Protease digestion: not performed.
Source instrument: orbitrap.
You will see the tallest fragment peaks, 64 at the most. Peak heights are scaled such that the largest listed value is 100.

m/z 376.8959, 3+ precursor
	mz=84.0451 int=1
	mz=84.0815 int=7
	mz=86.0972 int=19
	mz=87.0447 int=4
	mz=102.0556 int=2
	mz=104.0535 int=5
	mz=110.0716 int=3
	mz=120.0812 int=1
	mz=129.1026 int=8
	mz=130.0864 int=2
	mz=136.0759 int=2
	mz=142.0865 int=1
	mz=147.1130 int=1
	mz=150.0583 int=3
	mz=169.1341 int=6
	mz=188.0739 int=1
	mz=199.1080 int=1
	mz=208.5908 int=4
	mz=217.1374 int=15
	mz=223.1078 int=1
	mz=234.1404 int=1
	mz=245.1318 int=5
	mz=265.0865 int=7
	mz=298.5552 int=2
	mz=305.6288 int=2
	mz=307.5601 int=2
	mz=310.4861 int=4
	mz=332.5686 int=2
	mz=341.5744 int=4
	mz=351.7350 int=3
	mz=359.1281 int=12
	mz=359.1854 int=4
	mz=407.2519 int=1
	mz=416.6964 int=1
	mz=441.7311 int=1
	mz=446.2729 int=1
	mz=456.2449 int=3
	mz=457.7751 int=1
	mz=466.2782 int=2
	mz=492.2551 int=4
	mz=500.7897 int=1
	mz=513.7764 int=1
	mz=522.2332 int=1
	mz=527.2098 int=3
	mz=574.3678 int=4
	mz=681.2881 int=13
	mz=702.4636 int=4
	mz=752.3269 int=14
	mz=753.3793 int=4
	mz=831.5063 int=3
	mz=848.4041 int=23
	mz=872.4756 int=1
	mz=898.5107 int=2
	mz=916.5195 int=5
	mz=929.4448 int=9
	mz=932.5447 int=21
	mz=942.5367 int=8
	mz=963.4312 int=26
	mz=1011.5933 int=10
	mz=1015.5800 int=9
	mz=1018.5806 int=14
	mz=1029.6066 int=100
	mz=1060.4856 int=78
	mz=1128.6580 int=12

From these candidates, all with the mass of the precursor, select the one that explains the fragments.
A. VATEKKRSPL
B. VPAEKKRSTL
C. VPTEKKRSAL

Option C, VPTEKKRSAL. Matched b and y ions stand at 2 for A, 2 for B and 6 for C.

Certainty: confident, 99%
Peaks accounted for: 1029.6066 y(9)+, 86.0972 Imm-L/I, 1011.5933 y(9)-H2O+, 84.0815 Imm-K-NH3, 169.1341 a(2)+, 702.4636 y(6)+, 574.3678 y(5)+, 456.2449 internal PTEK, 831.5063 y(7)+, 351.7350 y(6)++, 102.0556 Imm-E, 407.2519 y(7)-H2O++, 84.0451 Imm-E-H2O, 457.7751 y(8)-H2O++, 446.2729 y(4)+